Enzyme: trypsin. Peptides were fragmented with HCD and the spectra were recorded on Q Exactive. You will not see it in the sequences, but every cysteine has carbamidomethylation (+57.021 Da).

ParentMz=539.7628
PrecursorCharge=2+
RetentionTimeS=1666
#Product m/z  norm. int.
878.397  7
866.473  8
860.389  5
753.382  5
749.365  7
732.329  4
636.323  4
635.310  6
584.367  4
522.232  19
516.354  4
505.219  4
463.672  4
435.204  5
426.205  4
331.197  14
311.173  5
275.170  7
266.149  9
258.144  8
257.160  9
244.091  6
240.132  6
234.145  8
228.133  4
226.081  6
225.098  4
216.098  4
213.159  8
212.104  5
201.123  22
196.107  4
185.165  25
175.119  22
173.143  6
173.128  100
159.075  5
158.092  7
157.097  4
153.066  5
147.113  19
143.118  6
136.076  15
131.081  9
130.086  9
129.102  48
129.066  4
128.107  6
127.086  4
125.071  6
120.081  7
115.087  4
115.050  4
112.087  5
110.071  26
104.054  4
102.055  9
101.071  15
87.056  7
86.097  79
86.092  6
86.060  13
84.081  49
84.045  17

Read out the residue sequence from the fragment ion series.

For precursor m/z 539.7628 and charge 2+: neutral mass 1077.511 Da.

y series, C-terminal end first, starting from the mass of water plus a proton (19.018):
y1 147.113: +128.095 = K
y2 275.170: +128.057 = Q
y3 435.204: +160.034 = C(+57.02)
y4 522.232: +87.028 = S
y5 635.310: +113.078 = L/I
y6 749.365: +114.055 = N
y7 878.397: +129.032 = E
Step from the last y ion to MH+: 200.12 = tentatively L/I + S, or T + V, order unknown

Sequence with mass gaps: [gap 200.12]ENLSCQK. L = Leu or Ile.

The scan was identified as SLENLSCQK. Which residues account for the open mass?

Gap 200.12 -> SL (200.116)
Its calculated mass is 1077.512 Da, and the precursor gives 1077.511.

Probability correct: 99%
Assignments: y1 at 147.113, y2 at 275.170, y3 at 435.204, y4 at 522.232, y5 at 635.310, y6 at 749.365, y7 at 878.397, b2 at 201.123, y1-H2O at 129.102, y1-NH3 at 130.086, y2-H2O at 257.160, y2-NH3 at 258.144, y6-NH3 at 732.329, y7-H2O at 860.389, b4-H2O at 426.205, a2 at 173.128, Imm-E-H2O at 84.045, Imm-K-NH3 at 84.081, Imm-L/I at 86.097, Imm-N at 87.056, Imm-Q at 101.071, Imm-E at 102.055